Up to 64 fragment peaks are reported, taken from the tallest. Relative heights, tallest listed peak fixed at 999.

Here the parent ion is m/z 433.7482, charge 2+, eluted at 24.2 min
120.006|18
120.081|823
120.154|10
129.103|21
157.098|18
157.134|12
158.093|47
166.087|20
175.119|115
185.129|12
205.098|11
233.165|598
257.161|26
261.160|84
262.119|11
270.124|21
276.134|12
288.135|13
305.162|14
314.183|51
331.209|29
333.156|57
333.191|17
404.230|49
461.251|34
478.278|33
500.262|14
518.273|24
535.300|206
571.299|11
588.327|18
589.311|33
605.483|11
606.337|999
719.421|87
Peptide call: FIAGFGVR (prob. 99%)
Modifications: none
Elemental formula: C42H63N11O9
Mass error: +1.0 ppm
Share of listed intensity explained: 93%
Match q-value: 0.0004
Organism: Homo sapiens
Assigned peaks:
120.081,imm F
129.103,internal-GV-CO
157.098,internal-GV
157.134,internal-IA-CO
158.093,y1-NH3
175.119,y1
185.129,internal-IA
205.098,internal-GF
233.165,a2
257.161,y2-NH3
261.160,b2
262.119,internal-GFG
276.134,internal-AGF
331.209,y3
333.156,internal-AGFG
461.251,y4-NH3
478.278,y4
518.273,b5-H2O
535.300,y5
589.311,y6-NH3
606.337,y6
719.421,y7

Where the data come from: The sample was prepared from Homo sapiens. Experimental condition: material: sputum. Digestion of the proteins employed trypsin. What were the spectra measured on? Q Exactive HF.